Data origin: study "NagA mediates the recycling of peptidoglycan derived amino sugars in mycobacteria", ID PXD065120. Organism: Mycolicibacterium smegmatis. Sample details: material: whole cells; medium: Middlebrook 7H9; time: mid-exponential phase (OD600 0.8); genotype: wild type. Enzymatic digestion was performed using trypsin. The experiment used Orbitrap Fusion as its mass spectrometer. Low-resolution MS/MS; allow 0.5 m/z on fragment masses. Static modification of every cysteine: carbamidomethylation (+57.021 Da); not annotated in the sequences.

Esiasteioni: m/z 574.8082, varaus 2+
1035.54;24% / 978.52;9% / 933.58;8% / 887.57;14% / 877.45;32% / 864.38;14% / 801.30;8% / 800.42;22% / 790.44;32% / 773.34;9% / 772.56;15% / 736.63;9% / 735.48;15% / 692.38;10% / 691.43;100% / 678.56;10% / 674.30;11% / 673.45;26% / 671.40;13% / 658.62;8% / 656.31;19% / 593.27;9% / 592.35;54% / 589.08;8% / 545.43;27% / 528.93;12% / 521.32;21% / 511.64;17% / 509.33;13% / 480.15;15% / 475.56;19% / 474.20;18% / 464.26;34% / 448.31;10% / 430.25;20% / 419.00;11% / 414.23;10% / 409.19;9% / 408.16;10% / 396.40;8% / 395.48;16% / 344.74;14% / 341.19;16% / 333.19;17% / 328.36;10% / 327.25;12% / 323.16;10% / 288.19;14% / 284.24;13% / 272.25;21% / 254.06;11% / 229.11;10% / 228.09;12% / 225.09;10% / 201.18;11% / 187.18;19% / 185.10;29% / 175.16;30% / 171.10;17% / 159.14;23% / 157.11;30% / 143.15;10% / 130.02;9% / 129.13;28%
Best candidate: LGTSVVQMSAR
How sure: almost certain
Also possible: none
Modifications: none; Theoretical neutral mass: 1147.6019 Da; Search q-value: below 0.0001; Measured neutral mass: 1147.602 Da
Peak labels:
- 143.15: a2
- 157.11: y1-18
- 171.10: b2
- 175.16: y1
- 272.25: b3
- 333.19: y3
- 341.19: b4-18
- 430.25: a5 or y8-18(2+)
- 464.26: y4
- 592.35: y5
- 593.27: y5 13C
- 691.43: y6
- 692.38: y6 13C
- 790.44: y7
- 877.45: y8
- 978.52: y9
- 1035.54: y10